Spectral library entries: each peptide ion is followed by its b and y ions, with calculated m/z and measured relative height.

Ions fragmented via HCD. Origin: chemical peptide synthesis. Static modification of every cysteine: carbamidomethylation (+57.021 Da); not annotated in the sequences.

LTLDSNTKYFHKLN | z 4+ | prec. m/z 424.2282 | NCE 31
133.061 24 y(1)+
215.139 35 b(2)+
246.145 15 y(2)+
256.153 3 y(4)++
329.687 2 y(5)++
374.240 25 y(3)+
411.219 14 y(6)++
417.888 3 y(10)+++
456.230 4 y(11)+++
475.266 7 y(7)++
493.925 3 y(12)+++
511.299 18 y(4)+
525.790 14 y(8)++
582.812 7 y(9)++
592.303 4 b(10)++
626.328 40 y(10)++
658.367 11 y(5)+
683.841 100 y(11)++
740.383 12 y(12)++
821.430 17 y(6)+
949.525 6 y(7)+
1050.573 4 y(8)+